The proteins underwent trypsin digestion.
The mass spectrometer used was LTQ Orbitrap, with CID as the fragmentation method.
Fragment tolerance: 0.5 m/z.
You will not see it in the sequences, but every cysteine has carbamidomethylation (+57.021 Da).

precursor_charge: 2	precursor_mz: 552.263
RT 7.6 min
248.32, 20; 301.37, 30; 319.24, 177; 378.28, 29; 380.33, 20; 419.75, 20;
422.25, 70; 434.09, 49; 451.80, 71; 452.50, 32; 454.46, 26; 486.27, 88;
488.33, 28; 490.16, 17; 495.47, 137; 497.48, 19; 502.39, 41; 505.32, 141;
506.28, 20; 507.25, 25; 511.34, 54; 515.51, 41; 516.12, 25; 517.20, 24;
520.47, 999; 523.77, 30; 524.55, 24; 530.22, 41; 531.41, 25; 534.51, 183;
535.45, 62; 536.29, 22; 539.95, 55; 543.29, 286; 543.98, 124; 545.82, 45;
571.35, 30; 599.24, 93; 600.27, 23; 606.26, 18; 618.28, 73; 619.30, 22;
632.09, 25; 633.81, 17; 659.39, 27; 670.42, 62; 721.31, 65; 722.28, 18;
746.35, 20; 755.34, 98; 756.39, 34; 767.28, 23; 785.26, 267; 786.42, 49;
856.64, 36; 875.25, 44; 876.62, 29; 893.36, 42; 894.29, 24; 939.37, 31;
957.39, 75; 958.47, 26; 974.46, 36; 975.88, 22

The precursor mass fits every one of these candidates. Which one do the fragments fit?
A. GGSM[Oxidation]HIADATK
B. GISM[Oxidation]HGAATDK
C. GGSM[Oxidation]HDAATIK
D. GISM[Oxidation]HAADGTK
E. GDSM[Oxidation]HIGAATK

Best fit: A
Matched ions (b and y): 16 for A, 6 for B, 10 for C, 5 for D and 8 for E.

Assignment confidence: near certain
Peak identities: 543.29 parent-H2O^2, 785.26 b8, 319.24 y3, 505.32 y5, 495.47 y9^2, 755.34 y7, 599.24 b6, 486.27 b5, 957.39 b10, 618.28 y6, 670.42 b7, 434.09 y4, 786.42 b8 13C, 756.39 y7 13C, 939.37 b10-H2O, 958.47 b10 13C, 767.28 b8-H2O, 619.30 y6 13C, 506.28 y5 13C